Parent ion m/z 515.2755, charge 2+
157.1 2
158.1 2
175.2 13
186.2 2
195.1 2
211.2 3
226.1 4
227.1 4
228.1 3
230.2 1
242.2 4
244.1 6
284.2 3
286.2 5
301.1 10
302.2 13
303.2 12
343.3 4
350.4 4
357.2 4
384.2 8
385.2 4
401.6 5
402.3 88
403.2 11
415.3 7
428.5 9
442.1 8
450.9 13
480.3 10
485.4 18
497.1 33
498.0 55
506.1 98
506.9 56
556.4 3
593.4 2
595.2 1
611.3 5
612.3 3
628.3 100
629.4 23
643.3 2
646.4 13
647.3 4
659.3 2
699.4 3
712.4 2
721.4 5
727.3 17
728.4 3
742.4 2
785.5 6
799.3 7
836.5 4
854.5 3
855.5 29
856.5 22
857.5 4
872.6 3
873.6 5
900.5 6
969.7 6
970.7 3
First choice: GVAREDVQR - confident
Mods: none
Theoretical neutral mass: 1028.5363 Da
Mass error: +0.1 ppm
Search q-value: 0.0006
Protein match: Elongation factor Tu (tuf, A6QEK0)
Position in protein: 281-289
Organism: Staphylococcus aureus
Measured neutral mass: 1028.536 Da
Stretches of unproven order: G1-V2, A3-R4, E5-D6
Ions assigned:
157.1 2 n/a
158.1 2 y1-NH3
175.2 13 y1
186.2 2 n/a
195.1 2 n/a
211.2 3 n/a
226.1 4 n/a
227.1 4 n/a
228.1 3 n/a
230.2 1 n/a
242.2 4 n/a
244.1 6 n/a
284.2 3 n/a
286.2 5 y2-NH3
301.1 10 n/a
302.2 13 n/a
303.2 12 y2
343.3 4 n/a
350.4 4 n/a
357.2 4 n/a
384.2 8 b4 or y3-H2O
385.2 4 n/a
401.6 5 n/a
402.3 88 y3
403.2 11 y3 M+1
415.3 7 n/a
428.5 9 n/a
442.1 8 n/a
450.9 13 n/a
480.3 10 n/a
485.4 18 n/a
497.1 33 n/a
498.0 55 n/a
506.1 98 precursor-H2O^2
506.9 56 n/a
556.4 3 n/a
593.4 2 n/a
595.2 1 n/a
611.3 5 b6-NH3
612.3 3 n/a
628.3 100 b6
629.4 23 b6 M+1
643.3 2 n/a
646.4 13 y5
647.3 4 y5 M+1
659.3 2 n/a
699.4 3 a7
712.4 2 n/a
721.4 5 n/a
727.3 17 b7
728.4 3 b7 M+1
742.4 2 n/a
785.5 6 y6-NH3
799.3 7 n/a
836.5 4 n/a
854.5 3 n/a
855.5 29 b8
856.5 22 n/a
857.5 4 n/a
872.6 3 n/a
873.6 5 y7
900.5 6 n/a
969.7 6 n/a
970.7 3 n/a

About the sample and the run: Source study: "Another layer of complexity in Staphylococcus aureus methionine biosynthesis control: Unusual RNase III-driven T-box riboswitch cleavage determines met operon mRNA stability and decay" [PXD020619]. The sample was sourced from Staphylococcus aureus subsp. aureus str. Newman. Recorded for this sample: strain: Newman; material: cells; medium: chemically defined medium without methionine; treatment: methionine addition after methionine deprivation; dose: 10 mM methionine. The proteins underwent trypsin digestion. Fragment tolerance: 0.5 m/z.